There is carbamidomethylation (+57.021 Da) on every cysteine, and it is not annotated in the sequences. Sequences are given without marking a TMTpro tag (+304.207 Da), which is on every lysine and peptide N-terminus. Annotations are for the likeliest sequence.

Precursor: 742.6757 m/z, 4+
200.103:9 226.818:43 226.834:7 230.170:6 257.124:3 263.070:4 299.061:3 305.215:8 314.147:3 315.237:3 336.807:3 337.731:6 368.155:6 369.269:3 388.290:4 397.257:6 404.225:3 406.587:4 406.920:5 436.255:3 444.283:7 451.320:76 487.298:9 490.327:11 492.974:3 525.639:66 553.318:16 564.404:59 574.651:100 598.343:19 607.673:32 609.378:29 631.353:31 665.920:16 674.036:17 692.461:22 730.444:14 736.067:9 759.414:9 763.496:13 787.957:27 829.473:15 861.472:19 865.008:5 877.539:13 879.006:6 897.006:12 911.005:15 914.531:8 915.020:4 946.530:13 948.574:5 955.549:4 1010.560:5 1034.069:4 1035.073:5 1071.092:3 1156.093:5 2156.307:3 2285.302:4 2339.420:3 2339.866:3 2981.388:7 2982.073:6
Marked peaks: b9+++ (574.651), y1 (451.320), b8+++ (525.639), y2 (564.404), b10+++ (607.673), b11+++ (631.353), b5++ (609.378), b8++ (787.957), y3 (692.461), b9++ (861.472), b12+++ (674.036), b6++ (665.920), b10++ (911.005), b7++ (730.444), y5 (877.539), y4 (763.496), b11++ (946.530), b3++ (490.327), internal AQ (200.103), b15+++ (759.414), b7+++ (487.298), whole tag (305.215), b6+++ (444.283), internal ETH (368.155), b12++ (1010.560), b5+++ 13C (406.920), y6 (948.574), b5+++ (406.587), internal DM[+15.9949] (263.070), internal QAN (314.147), internal ANA (257.124)
Putative peptide: KIETHLEDM[+15.9949]VAQANAQLK [99%]
Modifications: oxidation on M9 | Calculated monoisotopic mass: 2966.6681 Da | Error: +1.9 ppm | Share of listed intensity explained: 74% | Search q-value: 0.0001 | Neutral mass: 2966.674 Da | Residues the ladder does not order: K1-E3, T4-H5

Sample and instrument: The protease used was trypsin. The data come from Orbitrap Fusion Lumos.